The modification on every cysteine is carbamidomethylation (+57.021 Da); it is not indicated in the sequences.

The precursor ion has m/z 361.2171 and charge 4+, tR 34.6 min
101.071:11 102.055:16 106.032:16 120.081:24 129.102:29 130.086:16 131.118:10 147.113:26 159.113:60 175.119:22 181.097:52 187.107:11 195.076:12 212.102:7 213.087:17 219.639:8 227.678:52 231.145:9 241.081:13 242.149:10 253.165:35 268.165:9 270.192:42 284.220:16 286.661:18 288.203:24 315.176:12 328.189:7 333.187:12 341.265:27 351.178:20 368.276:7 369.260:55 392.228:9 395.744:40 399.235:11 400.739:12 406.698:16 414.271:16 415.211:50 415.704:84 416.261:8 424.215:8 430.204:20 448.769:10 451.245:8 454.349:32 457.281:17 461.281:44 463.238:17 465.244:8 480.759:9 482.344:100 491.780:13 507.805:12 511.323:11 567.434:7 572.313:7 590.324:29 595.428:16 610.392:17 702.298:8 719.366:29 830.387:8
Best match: LRVLLQEEGTRK
Estimated probability: 99%
Mass error: -1.4 ppm
Share of listed intensity explained: 54%
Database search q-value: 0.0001
Measured neutral mass: 1440.839 Da
Order not shown by the fragments: L1-R2, G9-R11
Peak labels: 482.344 is b4, 415.704 is y7-NH3++, 369.260 is b3, 415.211 is y7-H2O++, 461.281 is y4, 270.192 is b2, 253.165 is b2-NH3, 454.349 is a4, 590.324 is y5, 719.366 is y6, 129.102 is y1-H2O, 341.265 is a3, 147.113 is y1, 351.178 is y6-H2O++, 286.661 is y5-H2O++, 130.086 is y1-NH3, 102.055 is Imm-E, 595.428 is b5, 315.176 is internal GTR, 101.071 is Imm-Q, 242.149 is internal LQ, 480.759 is y8++, 231.145 is y4++, 424.215 is y7++, 567.434 is a5, 572.313 is y5-H2O

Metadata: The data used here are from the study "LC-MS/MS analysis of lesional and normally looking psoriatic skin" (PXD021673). Material from Homo sapiens was analysed. Experimental condition: material: healthy skin; clinical group: healthy volunteer. Proteolytic enzyme: trypsin. MS instrument: Q Exactive | fragmentation: HCD.